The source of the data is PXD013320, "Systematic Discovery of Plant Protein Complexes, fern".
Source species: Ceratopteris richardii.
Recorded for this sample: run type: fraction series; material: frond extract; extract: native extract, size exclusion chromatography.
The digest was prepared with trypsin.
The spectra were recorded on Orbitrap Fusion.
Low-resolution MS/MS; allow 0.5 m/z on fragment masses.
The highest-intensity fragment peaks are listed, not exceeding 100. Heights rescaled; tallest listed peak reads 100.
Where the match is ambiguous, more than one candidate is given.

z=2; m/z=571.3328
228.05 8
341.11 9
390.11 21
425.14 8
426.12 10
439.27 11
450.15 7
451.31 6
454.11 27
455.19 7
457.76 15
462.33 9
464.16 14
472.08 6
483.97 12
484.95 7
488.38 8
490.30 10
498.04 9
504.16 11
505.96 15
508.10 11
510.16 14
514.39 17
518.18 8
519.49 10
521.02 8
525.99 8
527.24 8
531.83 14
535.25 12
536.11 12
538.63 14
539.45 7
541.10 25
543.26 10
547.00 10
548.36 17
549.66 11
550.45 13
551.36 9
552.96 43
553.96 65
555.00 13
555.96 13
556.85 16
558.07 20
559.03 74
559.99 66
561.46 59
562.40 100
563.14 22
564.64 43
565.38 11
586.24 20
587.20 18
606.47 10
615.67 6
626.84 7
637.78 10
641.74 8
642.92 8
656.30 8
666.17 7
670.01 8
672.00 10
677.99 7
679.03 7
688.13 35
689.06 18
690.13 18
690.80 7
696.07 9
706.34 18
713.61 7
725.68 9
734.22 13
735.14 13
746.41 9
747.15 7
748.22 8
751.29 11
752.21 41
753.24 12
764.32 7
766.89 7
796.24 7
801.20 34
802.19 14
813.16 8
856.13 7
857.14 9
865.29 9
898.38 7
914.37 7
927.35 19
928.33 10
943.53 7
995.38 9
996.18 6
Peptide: GGILLQGINEK 0.99
Mods: none
Monoisotopic mass: 1140.6503 Da
Precursor mass error: +0.7 ppm
Explained intensity: 24%
Bonds covered: 5 of 10
Organism: Ceratopteris richardii
Residues whose order the peaks leave open: G1-I3, Q6-I8, N9-E10
Fragment assignments:
* 228.05 = b3
* 341.11 = b4
* 390.11 = y3
* 454.11 = b5
* 455.19 = b5 iso1
* 457.76 = y8^2
* 562.40 = parent-H2O^2
* 688.13 = y6
* 689.06 = y6 iso1
* 734.22 = b8-H2O
* 752.21 = b8
* 753.24 = b8 iso1
* 801.20 = y7
* 802.19 = y7 iso1
* 914.37 = y8
* 995.38 = b10
* 996.18 = b10 iso1